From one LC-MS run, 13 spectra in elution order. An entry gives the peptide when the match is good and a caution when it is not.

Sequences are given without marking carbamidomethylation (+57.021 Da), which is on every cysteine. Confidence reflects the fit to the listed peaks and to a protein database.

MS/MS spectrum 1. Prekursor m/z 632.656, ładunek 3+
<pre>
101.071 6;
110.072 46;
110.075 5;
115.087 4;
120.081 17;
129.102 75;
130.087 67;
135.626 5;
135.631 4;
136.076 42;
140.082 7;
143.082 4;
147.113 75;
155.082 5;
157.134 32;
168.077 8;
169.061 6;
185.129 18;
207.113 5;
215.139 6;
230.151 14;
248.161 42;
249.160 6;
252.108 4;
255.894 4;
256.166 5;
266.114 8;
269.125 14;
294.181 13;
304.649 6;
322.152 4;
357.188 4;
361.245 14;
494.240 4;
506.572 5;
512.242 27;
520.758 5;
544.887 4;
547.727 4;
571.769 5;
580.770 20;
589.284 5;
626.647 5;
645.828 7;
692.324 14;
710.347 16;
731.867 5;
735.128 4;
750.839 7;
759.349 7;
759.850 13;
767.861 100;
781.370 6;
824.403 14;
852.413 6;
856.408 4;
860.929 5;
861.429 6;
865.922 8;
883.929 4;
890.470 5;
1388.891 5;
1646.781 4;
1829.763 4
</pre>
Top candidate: ERAHNFERHIEDLTK at M+1
Assignment confidence: 0.99
Alternatives: none close
From protein: GRIP and coiled-coil domain-containing protein 2 (Gcc2, Q8CHG3)
Assignments:
m/z 767.86: b12^2
m/z 129.10: y1-18
m/z 147.11: y1
m/z 130.09: y1-17
m/z 110.07: immonium H
m/z 248.16: y2
m/z 512.24: b8-17^2
m/z 580.77: b9-17^2
m/z 120.08: immonium F
m/z 710.35: b11^2
m/z 230.15: y2-18
m/z 361.25: y3
m/z 824.40: b13^2
m/z 269.13: b2-17
m/z 759.85: b12-17^2 isotope
m/z 865.92: b14-18^2
m/z 759.35: b12-17^2
m/z 645.83: b10^2
m/z 304.65: b5^2
m/z 215.14: int. LT
m/z 626.65: p-17^3
m/z 589.28: b9^2
m/z 520.76: b8^2
m/z 357.19: b3
m/z 252.11: int. HN

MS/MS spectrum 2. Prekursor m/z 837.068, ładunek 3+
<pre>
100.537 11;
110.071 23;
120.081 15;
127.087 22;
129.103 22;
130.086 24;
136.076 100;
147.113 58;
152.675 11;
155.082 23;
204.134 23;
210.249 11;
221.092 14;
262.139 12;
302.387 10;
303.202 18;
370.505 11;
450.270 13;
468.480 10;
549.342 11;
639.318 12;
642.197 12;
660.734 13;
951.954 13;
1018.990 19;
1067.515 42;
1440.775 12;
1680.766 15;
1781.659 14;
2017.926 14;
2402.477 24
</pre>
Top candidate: YGGPPPGWEGPHPQRGCEVFVGK at M+1
Assignment confidence: 0.90
Alternatives: none close
From protein: RNA-binding protein 47 (Rbm47, Q91WT8)
Assignments:
m/z 136.08: immonium Y
m/z 147.11: y1
m/z 1067.52: y19^2
m/z 130.09: y1-17
m/z 155.08: int. GP
m/z 204.13: y2
m/z 110.07: immonium H
m/z 127.09: int. GP-28
m/z 129.10: y1-18
m/z 1018.99: y18^2
m/z 303.20: y3
m/z 120.08: immonium F
m/z 221.09: b2
m/z 450.27: y4
m/z 549.34: y5

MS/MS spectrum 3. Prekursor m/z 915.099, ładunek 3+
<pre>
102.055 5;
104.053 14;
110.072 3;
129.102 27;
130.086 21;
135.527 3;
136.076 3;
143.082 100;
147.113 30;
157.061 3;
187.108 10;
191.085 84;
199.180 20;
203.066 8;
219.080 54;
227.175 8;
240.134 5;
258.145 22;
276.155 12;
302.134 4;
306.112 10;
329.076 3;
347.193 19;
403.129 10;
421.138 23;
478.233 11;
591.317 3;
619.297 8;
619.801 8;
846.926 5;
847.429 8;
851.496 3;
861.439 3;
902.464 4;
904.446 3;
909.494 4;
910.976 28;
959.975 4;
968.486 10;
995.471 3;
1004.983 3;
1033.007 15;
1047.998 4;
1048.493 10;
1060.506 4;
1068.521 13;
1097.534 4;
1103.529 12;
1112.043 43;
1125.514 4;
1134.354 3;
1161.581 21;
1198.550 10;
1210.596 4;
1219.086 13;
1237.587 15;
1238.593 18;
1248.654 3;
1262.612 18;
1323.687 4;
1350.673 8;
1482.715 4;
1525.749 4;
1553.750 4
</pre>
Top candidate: SMSDVSAEDVQNLRQVRYEEMQK at M+1
Assignment confidence: 0.99
Alternatives: none close
From protein: LIM domain only 7 (Lmo7, A0AAQ4VMW3)
Assignments:
m/z 191.09: a2
m/z 219.08: b2
m/z 1112.04: y18^2
m/z 147.11: y1
m/z 910.98: y14^2
m/z 129.10: y1-18
m/z 421.14: b4
m/z 258.15: y2-17
m/z 130.09: y1-17
m/z 1161.58: y19^2
m/z 1262.61: y21^2
m/z 1033.01: y16^2
m/z 104.05: immonium M
m/z 1219.09: y20^2
m/z 1068.52: y17^2
m/z 1103.53: y18-17^2
m/z 968.49: y15^2
m/z 403.13: b4-18
m/z 187.11: int. VS
m/z 306.11: b3
m/z 203.07: int. SD
m/z 102.06: immonium E
m/z 1210.60: y9
m/z 302.13: int. SDV
m/z 959.98: y15-17^2
m/z 902.46: y14-17^2
m/z 136.08: immonium Y
m/z 861.44: y13^2

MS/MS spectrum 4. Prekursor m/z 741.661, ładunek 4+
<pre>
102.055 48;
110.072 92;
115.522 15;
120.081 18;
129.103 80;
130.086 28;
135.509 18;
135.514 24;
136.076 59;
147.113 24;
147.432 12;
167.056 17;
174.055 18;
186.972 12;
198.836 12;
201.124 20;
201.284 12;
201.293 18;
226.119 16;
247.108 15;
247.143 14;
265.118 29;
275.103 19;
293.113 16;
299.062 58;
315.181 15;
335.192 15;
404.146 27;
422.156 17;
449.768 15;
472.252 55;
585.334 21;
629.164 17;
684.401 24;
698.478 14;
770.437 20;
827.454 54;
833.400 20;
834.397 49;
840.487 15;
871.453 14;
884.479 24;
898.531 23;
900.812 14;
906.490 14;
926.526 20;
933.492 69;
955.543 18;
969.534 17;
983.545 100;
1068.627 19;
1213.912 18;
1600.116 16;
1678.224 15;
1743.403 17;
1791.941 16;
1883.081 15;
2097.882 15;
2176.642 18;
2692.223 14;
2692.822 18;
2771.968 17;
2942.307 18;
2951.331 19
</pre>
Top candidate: LNCRILGVGISTGGRVNPQEGVVLHSTK at M+2
Assignment confidence: 0.90
Alternatives: none close
From protein: Bifunctional UDP-N-acetylglucosamine 2-epimerase/N-acetylmannosamine kinase (Gne, Q91WG8)
Assignments:
m/z 983.55: b9
m/z 110.07: immonium H
m/z 129.10: y1-18
m/z 933.49: y18^2
m/z 472.25: y4
m/z 827.45: b7
m/z 102.06: immonium E
m/z 130.09: y1-17
m/z 147.11: y1
m/z 684.40: y6
m/z 884.48: b17^2
m/z 898.53: a8
m/z 585.33: y5
m/z 770.44: b6
m/z 926.53: b8
m/z 955.54: a9
m/z 969.53: y9
m/z 335.19: y3
m/z 840.49: y8

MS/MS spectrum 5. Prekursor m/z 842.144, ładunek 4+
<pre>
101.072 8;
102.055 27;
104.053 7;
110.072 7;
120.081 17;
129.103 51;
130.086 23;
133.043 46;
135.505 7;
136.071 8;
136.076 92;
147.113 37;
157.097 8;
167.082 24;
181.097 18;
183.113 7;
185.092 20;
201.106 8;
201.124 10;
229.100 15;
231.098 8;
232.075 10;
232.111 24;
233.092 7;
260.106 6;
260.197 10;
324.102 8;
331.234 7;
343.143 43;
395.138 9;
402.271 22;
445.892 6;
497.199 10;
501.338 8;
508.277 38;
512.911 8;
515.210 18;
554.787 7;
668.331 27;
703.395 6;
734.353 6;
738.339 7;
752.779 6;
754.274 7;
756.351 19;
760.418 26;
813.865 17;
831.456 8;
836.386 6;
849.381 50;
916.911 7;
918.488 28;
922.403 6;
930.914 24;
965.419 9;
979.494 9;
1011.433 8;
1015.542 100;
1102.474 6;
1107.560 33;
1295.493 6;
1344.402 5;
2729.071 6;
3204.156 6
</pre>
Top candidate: KYLGRMTEQPMMCAYCVTEPSAGSDVAAIK at M+1
Assignment confidence: 0.99
Alternatives: none close
From protein: Medium-chain specific acyl-CoA dehydrogenase, mitochondrial (Acadm, P45952)
Assignments:
m/z 1015.54: y11
m/z 136.08: immonium Y
m/z 129.10: y1-18
m/z 849.38: b14^2
m/z 133.04: immonium C(cam)
m/z 508.28: y11^2
m/z 147.11: y1
m/z 1107.56: b9
m/z 918.49: y10
m/z 102.06: immonium E
m/z 668.33: b11^2
m/z 760.42: y8
m/z 232.11: int. CV-28
m/z 167.08: int. PS-18
m/z 930.91: b15^2
m/z 130.09: y1-17
m/z 402.27: y4
m/z 185.09: int. PS
m/z 515.21: int. PSAGSD
m/z 813.87: b13^2
m/z 229.10: int. PM
m/z 232.08: int. CA
m/z 201.12: int. VT
m/z 260.20: y2
m/z 395.14: int. CAY
m/z 979.49: b8
m/z 501.34: y5
m/z 231.10: int. TE
m/z 157.10: int. PS-28
m/z 201.11: int. PM-28
m/z 324.10: int. YC
m/z 831.46: y9
m/z 101.07: immonium Q
m/z 104.05: immonium M
m/z 754.27: int. PMMCAY
m/z 183.11: int. VT-18
m/z 331.23: y3
m/z 922.40: b15-17^2
m/z 1102.47: b18-17^2
m/z 445.89: b11^3
m/z 260.11: int. CV
m/z 703.40: y7

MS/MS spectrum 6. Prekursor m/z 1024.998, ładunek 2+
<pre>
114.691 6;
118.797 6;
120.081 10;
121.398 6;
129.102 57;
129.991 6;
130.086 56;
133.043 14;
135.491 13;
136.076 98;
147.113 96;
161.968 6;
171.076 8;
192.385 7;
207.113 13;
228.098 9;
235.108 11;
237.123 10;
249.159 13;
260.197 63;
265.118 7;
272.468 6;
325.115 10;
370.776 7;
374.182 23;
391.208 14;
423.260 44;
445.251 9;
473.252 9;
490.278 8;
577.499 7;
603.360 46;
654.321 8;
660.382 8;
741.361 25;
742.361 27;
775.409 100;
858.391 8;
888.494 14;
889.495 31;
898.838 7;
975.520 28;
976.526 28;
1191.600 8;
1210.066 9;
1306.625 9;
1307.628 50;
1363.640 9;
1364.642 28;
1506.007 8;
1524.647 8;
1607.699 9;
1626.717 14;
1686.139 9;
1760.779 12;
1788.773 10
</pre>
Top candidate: SFRVLGDLSSEDGCTYLK at M+2
Assignment confidence: 0.99
Alternatives: none close
From protein: Methylcrotonoyl-CoA carboxylase subunit alpha, mitochondrial (Mccc1, Q99MR8)
Assignments:
m/z 775.41: b7
m/z 136.08: immonium Y
m/z 147.11: y1
m/z 260.20: y2
m/z 129.10: y1-18
m/z 130.09: y1-17
m/z 1307.63: b12 isotope
m/z 603.36: b5
m/z 423.26: y3
m/z 889.50: b8 isotope
m/z 976.53: b9 isotope
m/z 1364.64: b13 isotope
m/z 975.52: b9
m/z 742.36: y6 isotope
m/z 741.36: y6
m/z 374.18: b3-17
m/z 133.04: immonium C(cam)
m/z 391.21: b3
m/z 888.49: b8
m/z 207.11: a2
m/z 235.11: b2
m/z 120.08: immonium F
m/z 237.12: int. TY-28
m/z 1363.64: b13
m/z 1306.63: b12
m/z 1607.70: b15-17
m/z 473.25: b4-17
m/z 660.38: b6
m/z 1191.60: b11
m/z 490.28: b4
m/z 265.12: int. TY

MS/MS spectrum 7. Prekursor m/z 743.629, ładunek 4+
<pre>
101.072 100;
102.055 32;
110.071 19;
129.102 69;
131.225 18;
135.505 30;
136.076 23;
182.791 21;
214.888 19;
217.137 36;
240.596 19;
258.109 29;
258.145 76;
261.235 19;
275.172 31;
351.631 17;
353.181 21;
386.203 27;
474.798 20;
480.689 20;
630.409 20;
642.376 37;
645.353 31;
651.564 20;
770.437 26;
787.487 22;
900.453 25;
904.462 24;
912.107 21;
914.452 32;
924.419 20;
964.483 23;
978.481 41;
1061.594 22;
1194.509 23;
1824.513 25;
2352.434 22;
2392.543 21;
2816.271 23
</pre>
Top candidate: MLRLQQEGTENERIEQLQEQLEQK at M+1
Assignment confidence: 0.90
Alternatives: none close
From protein: Protein Hook homolog 1 (Hook1, Q8BIL5)
Assignments:
m/z 101.07: immonium Q
m/z 258.15: y2-17
m/z 129.10: y1-18
m/z 978.48: b16^2
m/z 642.38: b5
m/z 217.14: a2
m/z 914.45: b15^2
m/z 102.06: immonium E
m/z 275.17: y2
m/z 645.35: y5
m/z 386.20: y3-18
m/z 770.44: b6

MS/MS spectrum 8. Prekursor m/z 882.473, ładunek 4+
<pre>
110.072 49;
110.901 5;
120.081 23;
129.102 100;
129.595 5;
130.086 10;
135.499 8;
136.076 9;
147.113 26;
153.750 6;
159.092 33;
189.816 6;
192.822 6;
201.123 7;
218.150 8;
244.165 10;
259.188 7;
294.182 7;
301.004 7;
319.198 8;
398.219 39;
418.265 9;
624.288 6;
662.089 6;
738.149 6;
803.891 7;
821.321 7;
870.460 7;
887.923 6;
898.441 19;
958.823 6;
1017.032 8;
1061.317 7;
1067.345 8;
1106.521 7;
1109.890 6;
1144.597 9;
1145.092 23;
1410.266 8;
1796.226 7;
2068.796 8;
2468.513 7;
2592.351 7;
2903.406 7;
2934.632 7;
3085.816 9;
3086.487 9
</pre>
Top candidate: IFHVTDNAVIKPGTPLYAAHFRPGQYVDVTAK at M+1
Assignment confidence: 0.90
Alternatives: none close
From protein: Large ribosomal subunit protein uL3m (Mrpl3, Q99N95)
Assignments:
m/z 129.10: y1-18
m/z 110.07: immonium H
m/z 398.22: b3
m/z 147.11: y1
m/z 120.08: immonium F
m/z 1145.09: y21^2 isotope
m/z 898.44: b8
m/z 130.09: y1-17
m/z 418.27: y4
m/z 136.08: immonium Y
m/z 1144.60: y21^2
m/z 218.15: y2
m/z 319.20: y3
m/z 1017.03: y18^2
m/z 201.12: y2-17

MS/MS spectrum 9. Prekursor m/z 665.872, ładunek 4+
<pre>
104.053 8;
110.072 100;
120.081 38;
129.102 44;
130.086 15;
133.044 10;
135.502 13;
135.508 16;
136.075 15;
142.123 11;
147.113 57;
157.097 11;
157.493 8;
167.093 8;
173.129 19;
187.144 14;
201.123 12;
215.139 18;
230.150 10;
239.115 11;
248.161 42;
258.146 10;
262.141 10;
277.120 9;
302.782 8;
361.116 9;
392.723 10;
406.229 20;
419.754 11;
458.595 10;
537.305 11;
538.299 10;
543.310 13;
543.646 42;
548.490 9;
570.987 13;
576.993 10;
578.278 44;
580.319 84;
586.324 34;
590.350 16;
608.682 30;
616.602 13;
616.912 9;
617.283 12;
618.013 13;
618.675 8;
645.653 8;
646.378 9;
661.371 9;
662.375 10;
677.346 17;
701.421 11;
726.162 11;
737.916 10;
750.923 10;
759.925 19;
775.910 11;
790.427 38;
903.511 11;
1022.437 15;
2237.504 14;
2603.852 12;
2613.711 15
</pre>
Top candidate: NAIGVARRVLEHTTHTLLVGDSATK at M+1
Assignment confidence: 0.90
Alternatives: none close
From protein: N(4)-(beta-N-acetylglucosaminyl)-L-asparaginase (Aga, Q64191)
Assignments:
m/z 110.07: immonium H
m/z 147.11: y1
m/z 578.28: y6
m/z 129.10: y1-18
m/z 248.16: y2
m/z 790.43: y8
m/z 586.32: b16^3
m/z 406.23: y4
m/z 759.93: b14^2
m/z 677.35: y7
m/z 590.35: b11^2
m/z 130.09: y1-17
m/z 903.51: y9
m/z 419.75: b8^2
m/z 750.92: b14-18^2
m/z 230.15: y2-18
m/z 661.37: p-17^4

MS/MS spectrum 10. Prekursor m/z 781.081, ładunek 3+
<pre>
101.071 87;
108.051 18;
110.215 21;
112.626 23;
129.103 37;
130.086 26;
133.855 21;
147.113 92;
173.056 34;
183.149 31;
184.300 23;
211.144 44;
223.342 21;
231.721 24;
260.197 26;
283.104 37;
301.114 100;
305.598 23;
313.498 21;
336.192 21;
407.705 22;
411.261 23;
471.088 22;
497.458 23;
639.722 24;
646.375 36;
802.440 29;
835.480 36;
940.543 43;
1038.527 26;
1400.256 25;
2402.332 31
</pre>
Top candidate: DGQCPLVVEQVRVVDLEGSLK at M+1
Assignment confidence: 0.90
Alternatives: none close
From protein: Leucine-rich repeat-containing protein 47 (Lrrc47, Q505F5)
Assignments:
m/z 301.11: b3
m/z 147.11: y1
m/z 101.07: immonium Q
m/z 211.14: int. PL
m/z 940.54: y17^2
m/z 283.10: b3-18
m/z 129.10: y1-18
m/z 835.48: y15^2
m/z 646.38: y6
m/z 173.06: b2
m/z 183.15: int. PL-28
m/z 130.09: y1-17
m/z 260.20: y2

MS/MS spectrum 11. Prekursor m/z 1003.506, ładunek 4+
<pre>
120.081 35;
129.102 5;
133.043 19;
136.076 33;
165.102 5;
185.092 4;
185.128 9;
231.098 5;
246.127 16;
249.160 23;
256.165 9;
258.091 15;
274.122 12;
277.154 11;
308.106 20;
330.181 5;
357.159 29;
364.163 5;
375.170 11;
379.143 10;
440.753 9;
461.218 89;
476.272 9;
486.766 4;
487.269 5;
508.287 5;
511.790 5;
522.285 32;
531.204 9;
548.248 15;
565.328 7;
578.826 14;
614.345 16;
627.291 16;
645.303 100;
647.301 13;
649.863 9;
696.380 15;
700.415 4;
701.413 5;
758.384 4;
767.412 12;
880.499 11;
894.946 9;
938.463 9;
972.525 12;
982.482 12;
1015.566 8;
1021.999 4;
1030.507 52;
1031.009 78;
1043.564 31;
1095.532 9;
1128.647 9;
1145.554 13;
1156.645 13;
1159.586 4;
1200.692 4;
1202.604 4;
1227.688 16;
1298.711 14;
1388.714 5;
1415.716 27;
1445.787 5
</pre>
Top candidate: YLPRVASGQALAAFCLTEPSSGSDVASIRSSAIPSPCGK at M+3
Assignment confidence: 0.90
Alternatives: none close
From protein: Very long-chain specific acyl-CoA dehydrogenase, mitochondrial (Acadvl, P50544)
Assignments:
m/z 645.30: y6
m/z 461.22: y4
m/z 1031.01: y21^2 isotope
m/z 1030.51: y21^2
m/z 120.08: immonium F
m/z 136.08: immonium Y
m/z 522.29: b10^2
m/z 1043.56: b10
m/z 357.16: int. CLT-18
m/z 249.16: a2
m/z 308.11: int. FC
m/z 133.04: immonium C(cam)
m/z 614.35: b12^2
m/z 627.29: y6-18
m/z 246.13: int. CL-28
m/z 1227.69: b12
m/z 258.09: int. PC
m/z 548.25: y5
m/z 578.83: b11^2
m/z 1298.71: b13
m/z 1156.65: b11
m/z 1145.55: y23^2
m/z 274.12: int. CL
m/z 972.53: b9
m/z 277.15: b2
m/z 375.17: int. CLT
m/z 379.14: int. AFC
m/z 531.20: int. PSSGSD
m/z 1128.65: a11
m/z 185.13: int. AL
m/z 256.17: int. ALA
m/z 938.46: y19^2
m/z 649.86: b13^2
m/z 894.95: y18^2
m/z 1015.57: a10
m/z 129.10: y1-18
m/z 487.27: b9^2 isotope
m/z 701.41: b6 isotope
m/z 1445.79: b14
m/z 364.16: y3
m/z 231.10: int. TE
m/z 758.38: y7
m/z 700.42: b6
m/z 185.09: int. PS
m/z 1159.59: y11
m/z 486.77: b9^2
m/z 1022.00: y21-17^2

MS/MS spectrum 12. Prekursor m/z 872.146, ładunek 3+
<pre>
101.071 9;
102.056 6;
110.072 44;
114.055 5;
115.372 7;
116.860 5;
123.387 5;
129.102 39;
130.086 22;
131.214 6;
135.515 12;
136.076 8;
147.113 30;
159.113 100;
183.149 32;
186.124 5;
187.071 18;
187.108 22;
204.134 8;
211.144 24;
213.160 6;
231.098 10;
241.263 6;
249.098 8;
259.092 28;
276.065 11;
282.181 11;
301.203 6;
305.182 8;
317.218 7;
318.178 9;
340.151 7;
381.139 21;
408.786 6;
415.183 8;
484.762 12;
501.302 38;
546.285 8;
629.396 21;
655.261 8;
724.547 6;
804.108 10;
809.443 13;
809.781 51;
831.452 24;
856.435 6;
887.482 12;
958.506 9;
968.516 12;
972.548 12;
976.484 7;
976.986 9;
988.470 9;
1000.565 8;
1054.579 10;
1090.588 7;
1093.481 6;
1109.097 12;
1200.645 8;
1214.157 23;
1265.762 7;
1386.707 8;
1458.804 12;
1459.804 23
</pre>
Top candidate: SVPLALQRVFYELQHSDKPVGTK at M+2
Assignment confidence: 0.35
Alternatives: SVPLALQ(deam)RVFYELQHSDKPVGTK at M+1, 0.25; SVPLALQRVFYELQ(deam)HSDKPVGTK at M+1, 0.25
The 1 Da shift has two readings: isotope or deamidation.
From protein: Ubiquitin carboxyl-terminal hydrolase 7 (Usp7, Q6A4J8)
Assignments, assuming the first:
m/z 159.11: a2
m/z 809.78: y21^3 isotope
m/z 110.07: immonium H
m/z 129.10: y1-18
m/z 501.30: y5
m/z 147.11: y1
m/z 831.45: y8
m/z 130.09: y1-17
m/z 187.11: b2
m/z 629.40: y6
m/z 809.44: y21^3
m/z 968.52: y9
m/z 484.76: y9^2
m/z 282.18: int. PLA
m/z 101.07: immonium Q
m/z 305.18: y3
m/z 136.08: immonium Y
m/z 102.06: immonium E

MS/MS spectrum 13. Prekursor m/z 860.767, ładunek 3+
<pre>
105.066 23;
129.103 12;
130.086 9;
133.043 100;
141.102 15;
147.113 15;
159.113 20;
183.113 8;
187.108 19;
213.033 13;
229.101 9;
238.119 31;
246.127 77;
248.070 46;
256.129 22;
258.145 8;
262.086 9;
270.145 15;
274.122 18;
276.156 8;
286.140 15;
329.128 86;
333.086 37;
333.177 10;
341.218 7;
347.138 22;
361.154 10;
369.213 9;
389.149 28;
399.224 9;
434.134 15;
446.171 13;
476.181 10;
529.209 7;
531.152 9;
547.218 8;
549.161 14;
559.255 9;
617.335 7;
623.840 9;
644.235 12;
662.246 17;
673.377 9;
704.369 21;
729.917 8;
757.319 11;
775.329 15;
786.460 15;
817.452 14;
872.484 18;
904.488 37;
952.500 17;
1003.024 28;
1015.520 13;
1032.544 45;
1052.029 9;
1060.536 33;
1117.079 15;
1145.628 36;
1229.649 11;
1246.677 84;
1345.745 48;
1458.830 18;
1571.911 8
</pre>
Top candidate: VSCLDTCGDLLVTLQSLSRQGEK at M+1
Assignment confidence: 0.99
Alternatives: none close
From protein: BOS complex subunit NOMO1 (Nomo1, Q6GQT9)
Assignments:
m/z 133.04: immonium C(cam)
m/z 329.13: b3-18
m/z 1246.68: y11
m/z 246.13: int. CL-28
m/z 1345.75: y12
m/z 248.07: int. SC
m/z 1032.54: y9
m/z 904.49: y8
m/z 333.09: int. CGD
m/z 1145.63: y10
m/z 1060.54: y19^2
m/z 1003.02: y18^2
m/z 389.15: int. CLD
m/z 347.14: b3
m/z 704.37: y6
m/z 159.11: a2
m/z 187.11: b2
m/z 274.12: int. CL
m/z 1458.83: y13
m/z 872.48: y16^2
m/z 952.50: y17^2
m/z 434.13: int. DTCG
m/z 786.46: y14^2
m/z 286.14: int. GDL
m/z 1117.08: y20^2
m/z 147.11: y1
m/z 817.45: y7
m/z 446.17: int. CGDL
m/z 1015.52: y9-17
m/z 129.10: y1-18
m/z 1229.65: y11-17
m/z 333.18: y3
m/z 476.18: int. SCLD
m/z 361.15: int. SCL
m/z 262.09: int. TC
m/z 399.22: int. GDLL
m/z 673.38: y12^2
m/z 623.84: y11^2
m/z 130.09: y1-17
m/z 1052.03: y19-17^2
m/z 258.15: y2-18
m/z 1571.91: y14
m/z 729.92: y13^2
m/z 276.16: y2
m/z 617.34: y5

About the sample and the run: Species sampled: Mus musculus. Conditions of this sample: fraction: SAX fraction pH 3. Digestion of the proteins employed trypsin. Precursors were fragmented using HCD.